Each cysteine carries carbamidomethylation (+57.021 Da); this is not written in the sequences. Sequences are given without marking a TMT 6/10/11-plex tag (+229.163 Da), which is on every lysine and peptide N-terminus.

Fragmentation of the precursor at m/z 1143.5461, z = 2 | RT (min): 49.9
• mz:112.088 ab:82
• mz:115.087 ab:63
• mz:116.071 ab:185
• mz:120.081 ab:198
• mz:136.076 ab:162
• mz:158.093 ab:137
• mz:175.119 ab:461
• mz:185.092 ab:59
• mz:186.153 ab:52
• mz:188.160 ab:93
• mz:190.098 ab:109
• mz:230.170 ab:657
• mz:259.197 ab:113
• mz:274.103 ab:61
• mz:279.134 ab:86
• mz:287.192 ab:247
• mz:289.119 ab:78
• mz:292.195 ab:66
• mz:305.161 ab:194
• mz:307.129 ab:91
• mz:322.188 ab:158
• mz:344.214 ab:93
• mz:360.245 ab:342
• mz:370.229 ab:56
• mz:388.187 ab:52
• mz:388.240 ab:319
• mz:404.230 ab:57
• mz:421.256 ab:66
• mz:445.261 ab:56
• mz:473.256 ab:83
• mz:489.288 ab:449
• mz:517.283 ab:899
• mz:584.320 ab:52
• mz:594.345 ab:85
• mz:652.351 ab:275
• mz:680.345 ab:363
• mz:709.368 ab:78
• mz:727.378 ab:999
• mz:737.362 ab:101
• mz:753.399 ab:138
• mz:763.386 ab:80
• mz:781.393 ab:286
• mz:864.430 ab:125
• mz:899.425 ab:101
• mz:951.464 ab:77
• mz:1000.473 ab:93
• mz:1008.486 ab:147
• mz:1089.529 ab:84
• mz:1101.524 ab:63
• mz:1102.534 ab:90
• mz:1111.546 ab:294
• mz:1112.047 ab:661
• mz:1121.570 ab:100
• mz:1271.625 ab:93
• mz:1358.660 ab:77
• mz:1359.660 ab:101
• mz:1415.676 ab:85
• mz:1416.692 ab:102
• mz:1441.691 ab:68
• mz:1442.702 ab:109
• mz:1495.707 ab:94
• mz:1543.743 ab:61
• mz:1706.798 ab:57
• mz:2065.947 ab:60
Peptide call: GTEYTM(ox)SGLTTGDE(me)YVFR
Certainty: 0.90
Not ruled out: n/a
Molecular formula: C97[13C]4H153N22[15N]O35S
Theoretical neutral mass: 2285.0725 Da
Precursor error: +2.3 ppm
Matched intensity: 85%
Bonds covered: 15 of 17
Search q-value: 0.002
Protein: Titin (Ttn, A2ASS6)
Position in protein: 27928-27945
Taxon: Mus musculus
Residues the ladder does not order: G8-L9, G12-D13
Interpreted peaks: 112.09 = immonium R-NH3, 120.08 = immonium F, 136.08 = immonium Y, 158.09 = y1-NH3, 175.12 = y1, 230.17 = intact tag, 259.20 = a1, 274.10 = int TGD, 279.13 = int E(me)Y-CO, 287.19 = b1, 289.12 = int E(me)Y-H2O, 305.16 = y2-NH3, 307.13 = int E(me)Y, 322.19 = y2, 360.25 = a2, 370.23 = b2-H2O, 388.24 = b2, 404.23 = y3-NH3, 421.26 = y3, 489.29 = a3, 517.28 = b3, 584.32 = y4, 652.35 = a4, 680.35 = b4, 709.37 = y5-H2O, 727.38 = y5, 753.40 = a5, 763.39 = b5-H2O, 781.39 = b5, 864.43 = b6-CH4SO, 899.43 = y7, 951.46 = b7-CH4SO, 1000.47 = y8, 1008.49 = b8-CH4SO, 1101.52 = y9, 1111.55 = parent-CH4SO++, 1112.05 = parent-CH4SO++ 13C, 1121.57 = b9-CH4SO, 1271.63 = y11, 1358.66 = y12, 1359.66 = y12 13C, 1441.69 = y13-CH4SO, 1442.70 = y13-CH4SO 13C, 1495.71 = b13-CH4SO

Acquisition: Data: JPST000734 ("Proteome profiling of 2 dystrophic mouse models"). organism=Mus musculus. Experimental condition: strain: C57BL/6 background; material: tibialis anterior muscle; health: mixed: healthy and Duchenne muscular dystrophy models; time: 16 weeks of age; multiplexed genotypes: wild type, mdx, mdx52 (3 mice each); fraction: IEF fraction 33. For digestion, trypsin was used. Mass spectrometer: Q Exactive. Fragmentation method: HCD.